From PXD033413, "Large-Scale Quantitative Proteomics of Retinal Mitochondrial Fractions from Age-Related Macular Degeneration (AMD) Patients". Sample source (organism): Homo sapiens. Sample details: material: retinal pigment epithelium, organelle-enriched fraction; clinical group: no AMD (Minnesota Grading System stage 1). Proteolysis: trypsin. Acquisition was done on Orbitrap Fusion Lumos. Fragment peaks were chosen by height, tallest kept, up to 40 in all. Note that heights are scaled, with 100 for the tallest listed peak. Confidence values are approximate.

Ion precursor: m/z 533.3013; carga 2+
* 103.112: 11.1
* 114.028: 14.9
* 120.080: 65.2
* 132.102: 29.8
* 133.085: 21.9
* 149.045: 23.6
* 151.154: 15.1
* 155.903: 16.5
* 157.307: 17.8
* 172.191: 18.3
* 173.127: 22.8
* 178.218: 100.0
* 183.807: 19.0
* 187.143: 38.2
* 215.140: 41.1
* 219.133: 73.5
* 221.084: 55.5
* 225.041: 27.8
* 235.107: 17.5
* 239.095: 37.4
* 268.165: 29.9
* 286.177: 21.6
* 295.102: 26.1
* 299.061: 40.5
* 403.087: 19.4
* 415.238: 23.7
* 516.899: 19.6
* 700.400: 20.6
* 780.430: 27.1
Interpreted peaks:
- 132.10: y(1)+
- 219.13: y(2)+
- 780.43: y(7)+
- 215.14: b(2)+
- 286.18: b(3)+
- 700.40: b(7)+
- 268.17: b(3)-H2O+
- 187.14: a(2)+
- 120.08: imm F
Putative IDs:
* TLAPGLFFSL, probability 99%
PTMs: none
Monoisotopic mass: 1064.5906 Da
Protein: Dehydrogenase/reductase SDR family member 7B (DHRS7B, Q6IAN0)
Residues: 302-311
Cleavage: one end was not made by the enzyme
Order not fixed by the main ion series: T1-L2, P4-F7